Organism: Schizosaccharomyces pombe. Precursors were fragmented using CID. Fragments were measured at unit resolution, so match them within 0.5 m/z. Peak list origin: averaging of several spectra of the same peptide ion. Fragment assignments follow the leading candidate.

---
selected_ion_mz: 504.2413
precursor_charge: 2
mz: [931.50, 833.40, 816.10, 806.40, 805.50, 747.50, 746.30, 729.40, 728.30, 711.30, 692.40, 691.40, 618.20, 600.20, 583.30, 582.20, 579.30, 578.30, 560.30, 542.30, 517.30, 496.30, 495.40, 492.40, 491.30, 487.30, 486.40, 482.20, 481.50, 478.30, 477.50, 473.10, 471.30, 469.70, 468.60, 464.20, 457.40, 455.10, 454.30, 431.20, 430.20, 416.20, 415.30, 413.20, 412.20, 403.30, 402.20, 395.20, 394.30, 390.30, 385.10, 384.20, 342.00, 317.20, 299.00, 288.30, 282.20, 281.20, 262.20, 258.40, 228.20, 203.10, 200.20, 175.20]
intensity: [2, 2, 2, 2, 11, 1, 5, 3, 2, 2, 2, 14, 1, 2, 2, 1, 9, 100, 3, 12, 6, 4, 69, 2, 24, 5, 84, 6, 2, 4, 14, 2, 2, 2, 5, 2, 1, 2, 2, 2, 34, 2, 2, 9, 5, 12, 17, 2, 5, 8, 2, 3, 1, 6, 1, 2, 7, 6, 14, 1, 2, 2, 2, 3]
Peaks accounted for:
* 203.10 = b2
* 262.20 = y2
* 317.20 = b3
* 390.30 = y3
* 402.20 = a4
* 412.20 = b4-H2O
* 413.20 = b4-NH3
* 430.20 = b4
* 431.20 = b4 13C
* 491.30 = y4
* 492.40 = y4 13C
* 495.40 = precursor-H2O++
* 517.30 = b5
* 560.30 = y5-H2O
* 578.30 = y5
* 579.30 = y5 13C
* 691.40 = y6
* 692.40 = y6 13C
* 728.30 = b7-H2O
* 729.40 = b7-NH3
* 746.30 = b7
* 805.50 = y7
* 806.40 = y7 13C
Best candidate: SDNLSTQSR (very strong, 99%)
PTMs: none
Molecular formula: C38H66N14O18
Theoretical neutral mass: 1006.4680 Da
Share of listed intensity explained: 61%
Backbone bonds with an ion: 6 of 8
Source protein: Synaptobrevin homolog ykt6 (ykt6, O60073)
Protein positions: 173-181
Order taken from the database: S1-D2, S8-R9